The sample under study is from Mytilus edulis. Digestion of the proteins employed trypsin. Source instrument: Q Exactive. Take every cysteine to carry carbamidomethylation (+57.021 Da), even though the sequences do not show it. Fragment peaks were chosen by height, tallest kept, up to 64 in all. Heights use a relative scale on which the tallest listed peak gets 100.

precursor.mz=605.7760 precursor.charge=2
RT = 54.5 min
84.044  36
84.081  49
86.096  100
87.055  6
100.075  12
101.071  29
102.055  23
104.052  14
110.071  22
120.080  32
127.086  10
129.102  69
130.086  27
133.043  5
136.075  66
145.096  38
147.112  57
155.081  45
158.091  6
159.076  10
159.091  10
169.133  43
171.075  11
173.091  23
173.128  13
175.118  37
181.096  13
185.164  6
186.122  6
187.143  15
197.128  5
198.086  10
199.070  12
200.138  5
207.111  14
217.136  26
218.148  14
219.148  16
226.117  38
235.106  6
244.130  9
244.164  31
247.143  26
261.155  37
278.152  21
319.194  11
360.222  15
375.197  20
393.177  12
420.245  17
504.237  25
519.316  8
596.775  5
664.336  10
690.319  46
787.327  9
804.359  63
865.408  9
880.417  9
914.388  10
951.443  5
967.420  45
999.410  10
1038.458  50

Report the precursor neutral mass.
1209.537 Da, calculated as (m/z − 1.00728) × 2.

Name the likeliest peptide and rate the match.
ATAYNWEAER
Confidence in the match: 99%

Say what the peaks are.
Imm-Y 136.075
y6 804.359
y8 1038.458
y5 690.319
b2-18 155.081
y7 967.420
a2 145.096
b3-18 226.117
y1 175.118
Imm-E-18 84.044
y4 504.237
b2 173.091
Imm-E 102.055
y3 375.197
Imm-W 159.091
b3 244.130
y6-17 787.327
Imm-N 87.055
y1-17 158.091
precursor-18(2+) 596.775

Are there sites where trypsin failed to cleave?
No, none.

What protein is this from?
Phosphatidylserine synthase (MEDL_39471, A0A8S3SZ27), residues 17 to 26.

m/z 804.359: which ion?
The signal at m/z 804.359 is annotated y6: the last 6 residues (NWEAER), charge 1+.